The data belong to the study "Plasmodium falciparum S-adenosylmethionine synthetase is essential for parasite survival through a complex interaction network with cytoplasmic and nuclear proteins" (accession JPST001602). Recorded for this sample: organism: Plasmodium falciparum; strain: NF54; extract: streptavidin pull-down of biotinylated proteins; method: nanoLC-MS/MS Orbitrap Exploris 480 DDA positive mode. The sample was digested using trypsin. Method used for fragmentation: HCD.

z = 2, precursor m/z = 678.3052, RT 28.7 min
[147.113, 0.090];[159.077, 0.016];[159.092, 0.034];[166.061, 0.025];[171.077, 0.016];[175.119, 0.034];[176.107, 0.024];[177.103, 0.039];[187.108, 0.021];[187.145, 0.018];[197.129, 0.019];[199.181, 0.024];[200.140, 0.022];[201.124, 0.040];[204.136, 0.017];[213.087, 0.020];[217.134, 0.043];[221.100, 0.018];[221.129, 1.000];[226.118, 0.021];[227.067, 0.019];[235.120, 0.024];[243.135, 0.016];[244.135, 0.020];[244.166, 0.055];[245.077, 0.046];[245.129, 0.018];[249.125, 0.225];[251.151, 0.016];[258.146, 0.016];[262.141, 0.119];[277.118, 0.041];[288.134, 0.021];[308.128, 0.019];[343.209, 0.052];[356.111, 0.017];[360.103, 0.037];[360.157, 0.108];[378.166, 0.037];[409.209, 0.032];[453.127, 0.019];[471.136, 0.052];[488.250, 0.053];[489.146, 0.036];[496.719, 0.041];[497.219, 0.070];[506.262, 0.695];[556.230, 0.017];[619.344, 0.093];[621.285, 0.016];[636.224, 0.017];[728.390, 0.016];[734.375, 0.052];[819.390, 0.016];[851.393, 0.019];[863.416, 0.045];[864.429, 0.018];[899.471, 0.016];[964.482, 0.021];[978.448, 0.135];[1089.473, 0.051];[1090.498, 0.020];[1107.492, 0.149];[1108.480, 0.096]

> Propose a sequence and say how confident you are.
TFEDEDIPFDK
Match confidence: 99%
Lower-ranked matches: n/a

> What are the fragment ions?
147.11 -> y1, 217.13 -> internal PF-CO, 221.13 -> a2, 227.07 -> internal ED-H2O, 245.08 -> internal ED, 245.13 -> internal PF, 249.13 -> b2, 262.14 -> y2, 277.12 -> internal FE, 360.10 -> internal DED, 360.16 -> b3-H2O, 378.17 -> b3, 409.21 -> y3, 488.25 -> y4-H2O, 489.15 -> internal EDED, 506.26 -> y4, 619.34 -> y5, 734.38 -> y6, 863.42 -> y7, 978.45 -> y8, 1089.47 -> y9-H2O, 1107.49 -> y9

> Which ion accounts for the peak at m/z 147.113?
The ion observed at m/z 147.113 is y1. It represents the last residue (K), charge 1+.

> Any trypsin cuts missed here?
Zero missed sites.